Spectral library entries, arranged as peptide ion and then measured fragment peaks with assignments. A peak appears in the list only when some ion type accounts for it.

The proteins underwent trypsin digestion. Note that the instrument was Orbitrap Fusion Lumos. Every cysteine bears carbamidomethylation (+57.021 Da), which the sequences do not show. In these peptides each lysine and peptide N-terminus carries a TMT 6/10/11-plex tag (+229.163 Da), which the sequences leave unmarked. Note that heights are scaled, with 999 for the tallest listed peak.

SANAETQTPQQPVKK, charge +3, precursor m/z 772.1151
101.071	67	immonium Q
102.055	39	immonium E
198.123	54	int PQ-CO
212.103	56	int TQ-H2O
226.118	264	int PQ
230.113	100	int TQ
230.170	709	whole tag
257.124	38	int QQ
289.207	68	a1
317.202	180	b1
354.177	173	int PQQ
360.244	77	a2
376.276	252	y1
388.239	169	b2
474.287	64	a3
502.282	415	b3
545.324	164	a4
554.386	79	int PVK
573.319	497	b4
674.366	173	a5
702.362	761	b5
733.533	252	y2
775.414	75	a6
785.399	182	b6-H2O
803.410	354	b6
832.600	57	y3
903.472	90	a7
907.552	43	int PQQPVK
913.458	118	b7-H2O
929.654	999	y4
931.467	335	b7
1004.520	61	a8
1014.504	86	b8-H2O
1032.515	309	b8
1040.688	188	y5-NH3
1057.713	132	y5
1168.745	76	y6-NH3
1185.770	49	y6
1257.628	32	b10
1265.800	51	y7-NH3
1282.823	492	y7
1383.870	82	y8
Assignment confidence: near certain, 99%

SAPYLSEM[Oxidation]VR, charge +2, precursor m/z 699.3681
158.092	22	y1-NH3
175.118	96	y1
230.170	140	whole tag
257.161	30	y2-NH3
274.187	33	y2
289.207	51	a1
317.202	117	b1
357.224	52	y3-CH4SO
360.244	81	a2
370.228	16	b2-H2O
374.207	17	int PYL
388.239	150	b2
485.290	12	b3
486.268	12	y4-CH4SO
573.299	16	y5-CH4SO
620.360	62	a4
648.355	129	b4
667.369	999	precursor-CH4SO++
686.382	18	y6-CH4SO
733.445	24	a5
761.439	96	b5
830.461	33	b6-H2O
848.471	60	b6
849.446	20	y7-CH4SO
946.498	180	y8-CH4SO
949.518	56	a7
959.504	12	b7-H2O
977.513	81	b7
1010.496	19	y8
1017.536	69	y9-CH4SO
1060.551	41	b8-CH4SO
Assignment confidence: near certain, 99%